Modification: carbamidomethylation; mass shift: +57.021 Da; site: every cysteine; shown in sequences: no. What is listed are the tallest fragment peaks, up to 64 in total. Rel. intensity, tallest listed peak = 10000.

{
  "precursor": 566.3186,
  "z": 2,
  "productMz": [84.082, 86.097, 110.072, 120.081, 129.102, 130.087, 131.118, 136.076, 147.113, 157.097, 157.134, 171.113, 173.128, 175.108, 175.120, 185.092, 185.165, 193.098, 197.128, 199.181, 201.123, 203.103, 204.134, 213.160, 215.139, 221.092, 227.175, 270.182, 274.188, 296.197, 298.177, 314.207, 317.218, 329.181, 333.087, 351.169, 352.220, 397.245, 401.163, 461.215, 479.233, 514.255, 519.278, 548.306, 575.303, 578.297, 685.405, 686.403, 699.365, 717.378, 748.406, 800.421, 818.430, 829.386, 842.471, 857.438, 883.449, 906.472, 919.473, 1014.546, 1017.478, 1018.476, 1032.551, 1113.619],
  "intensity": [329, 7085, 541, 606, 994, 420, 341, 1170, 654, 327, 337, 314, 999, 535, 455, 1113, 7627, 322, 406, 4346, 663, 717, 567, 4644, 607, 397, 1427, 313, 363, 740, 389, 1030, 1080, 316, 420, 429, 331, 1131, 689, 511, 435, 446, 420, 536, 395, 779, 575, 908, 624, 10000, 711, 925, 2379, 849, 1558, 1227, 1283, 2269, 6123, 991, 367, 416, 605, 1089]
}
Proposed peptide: VLTTPTSDLGK, 0.99
Formula: C49H86N12O18; Theoretical neutral mass: 1130.6183 Da; Error: +3.8 ppm; Share of listed intensity explained: 64%; Stretches of unproven order: P5-T6, S7-D8
What each peak is:
717.378	y7
185.165	a2
86.097	imm. L/I
919.473	y9
213.160	b2
818.430	y8
397.245	b4-H2O
185.092	int TT-H2O
317.218	y3
314.207	b3
129.102	y1-H2O
1014.546	y10-H2O
800.421	y8-H2O
296.197	b3-H2O
203.103	int TT
147.113	y1
699.365	y7-H2O
215.139	int LT
1032.551	y10
204.134	y2
175.108	int TT-CO
514.255	int PTSDL
519.278	y5
130.087	y1-NH3
197.128	int LT-H2O
84.082	imm. K-NH3
171.113	int LG

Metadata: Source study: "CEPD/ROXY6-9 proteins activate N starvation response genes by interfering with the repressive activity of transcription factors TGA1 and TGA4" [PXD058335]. The sample is from Arabidopsis thaliana. The sample: strain: Col-0; material: root; treatment: biotin 150 µM, 1 h; extract: streptavidin pull-down of biotinylated proteins. Proteolysis: trypsin. Instrument used: Q Exactive HF. These are deconvoluted peaks, so an ion of higher charge, the precursor included, can appear at its 1+ m/z.